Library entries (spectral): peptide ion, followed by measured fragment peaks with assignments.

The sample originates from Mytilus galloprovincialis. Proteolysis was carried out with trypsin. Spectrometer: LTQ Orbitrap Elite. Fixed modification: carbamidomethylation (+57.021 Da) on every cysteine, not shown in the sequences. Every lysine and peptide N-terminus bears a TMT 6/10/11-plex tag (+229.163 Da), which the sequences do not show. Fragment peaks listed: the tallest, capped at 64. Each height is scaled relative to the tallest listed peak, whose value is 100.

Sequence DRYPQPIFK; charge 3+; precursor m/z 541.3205
102.055=4.9
110.071=19.1
115.087=7.3
120.081=15.2 [imm. F]
136.076=13.8 [imm. Y]
159.092=6.5
175.120=4.5
183.150=6.6
188.160=4.3
226.119=4.5
230.171=48.3 [whole tag]
248.181=8.3
253.242=85.4
257.255=100.0
259.275=96.7
329.239=8.0
345.198=4.8 [b1]
346.971=3.6
376.276=31.0 [y1]
442.325=3.8
459.139=4.3
473.330=11.7
477.324=4.4
484.274=19.1 [b2-NH3]
523.344=40.6 [y2]
562.356=5.6
577.284=4.1
619.342=9.8
636.430=12.0 [y3]
647.335=57.5 [b3-NH3]
665.385=4.9
721.753=3.7
730.376=3.9
733.482=42.4 [y4]
761.415=4.5 [b4]
791.349=3.8
821.906=3.6
825.228=4.7
849.655=3.9
859.532=3.8
861.480=5.0 [a5]
872.445=10.1 [b5-NH3]
879.776=4.7
889.475=8.3 [b5]
924.549=4.2
958.583=4.1
992.541=3.8
1055.414=5.5
1061.158=4.1
1071.612=6.3
1188.990=5.1
1218.683=6.7
1235.097=4.8
1266.364=4.4
1298.930=4.3
1306.719=5.9
1307.697=9.1
1316.333=4.6
1365.425=6.6
1365.696=4.8
1398.538=4.7
1510.150=5.8
1517.054=4.8
1595.762=5.3
Estimated confidence: almost certain, 99%

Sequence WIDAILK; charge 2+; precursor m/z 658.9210
110.071=9.7
111.889=2.8
120.951=2.4
134.827=2.5
136.076=5.3
145.167=2.3
147.079=2.3
147.630=2.5
176.160=4.4
188.160=4.5
194.220=2.4
220.803=2.4
221.840=2.5
230.170=72.0 [whole tag]
234.136=2.5
247.355=2.4
251.248=65.7
252.760=2.5
253.254=3.9
254.858=2.9
257.255=94.8
258.928=2.4
259.274=100.0
262.385=2.6
324.093=2.4
340.498=2.4
346.300=2.7
364.918=3.0
376.276=22.8 [y1]
388.257=9.5 [a1]
395.426=2.8
407.227=2.7
416.249=23.8 [b1]
488.409=3.1
489.359=23.7 [y2]
498.510=2.9
501.339=4.7 [a2]
529.334=3.6 [b2]
602.445=6.8 [y3]
643.361=4.5
644.360=41.5 [b3]
664.081=3.8
666.828=3.3
673.481=24.9 [y4]
687.398=4.9 [a4]
715.397=39.5 [b4]
752.998=3.4
788.508=15.4 [y5]
800.489=4.8 [a5]
809.940=4.4
828.479=22.9 [b5]
833.324=3.8
845.572=3.6
901.587=18.0 [y6]
941.568=6.8 [b6]
1019.056=4.0
1087.673=6.2
1158.705=10.3
1159.710=60.1
1162.703=11.1
1175.849=4.8
1203.675=5.1
1230.807=5.4
1253.585=4.9
Estimated confidence: almost certain, 99%

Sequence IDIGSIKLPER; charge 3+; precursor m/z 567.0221
110.072=10.9
136.076=6.7
159.092=8.5
175.119=33.8 [y1]
188.160=4.9
230.170=63.3 [whole tag]
248.182=6.8
253.242=70.7
257.255=88.8
259.262=7.7
259.274=100.0
304.164=5.0 [y2]
315.260=10.3 [a1]
343.255=8.0 [b1]
369.424=4.3
370.867=4.7
376.277=7.5
384.189=10.8 [y3-NH3]
400.277=8.7
401.216=5.4 [y3]
425.263=4.3
429.092=4.4
442.883=4.4
448.299=4.8
458.282=20.6 [b2]
500.087=5.3
513.255=4.6
571.364=5.9 [b3]
586.358=8.9
628.389=7.3 [b4]
644.212=4.7
714.419=8.1
715.416=16.3 [b5]
728.486=4.5
738.713=5.1
740.351=7.5
757.379=17.2
771.970=7.0
812.183=5.0
829.499=6.2
831.444=4.9
907.608=5.7
911.108=5.2
917.742=5.0
953.478=5.4
956.599=5.4
971.567=5.0
1025.419=5.0
1029.637=5.5
1071.681=5.8 [y7]
1076.976=6.7
1077.446=6.2
1085.660=9.9
1111.046=5.6
1128.688=23.1 [y8]
1199.675=7.8
1356.803=12.2 [y10]
1366.383=6.7
1382.802=9.6
1383.795=15.2
1386.790=25.6
1388.821=10.3
1434.367=6.8
1656.463=6.7
Estimated confidence: almost certain, 99%

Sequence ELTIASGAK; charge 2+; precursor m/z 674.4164
110.071=5.5
176.160=3.2
186.153=2.1
188.160=4.7
229.168=1.8
230.170=53.9 [whole tag]
248.181=2.0
251.248=74.5
253.253=4.4
255.249=2.5
257.255=86.4
259.262=8.0
259.274=100.0
331.218=16.5 [a1]
349.305=4.3
359.213=38.1 [b1]
376.276=16.4 [y1]
430.288=2.0 [y2-NH3]
444.303=8.4 [a2]
447.314=5.4 [y2]
458.282=2.9
472.296=16.2 [b2]
504.334=14.3 [y3]
515.303=4.1
529.320=7.9
545.350=3.0 [a3]
555.332=5.6 [b3-H2O]
571.366=2.0
573.345=36.9 [b3]
587.376=2.2
591.367=23.2 [y4]
615.377=4.0
642.406=2.2
658.432=3.7 [a4]
662.403=28.8 [y5]
668.419=5.7 [b4-H2O]
684.398=2.2
686.429=15.1 [b4]
729.416=3.0
757.466=21.8 [b5]
775.489=10.4 [y6]
826.484=1.9 [b6-H2O]
842.509=1.9
844.500=11.9 [b6]
876.536=20.3 [y7]
901.335=1.8
901.517=6.9 [b7]
972.553=6.0 [b8]
989.613=5.9 [y8]
1014.301=1.9
1098.293=1.8
1117.994=2.0
1118.655=8.4
1127.649=2.4
1168.961=2.2
1173.672=4.9
1183.427=2.0
1187.700=3.4
1188.688=3.6
1189.701=17.9
1190.700=64.8
1193.708=19.3
1197.220=2.1
1200.664=1.9
Estimated confidence: almost certain, 99%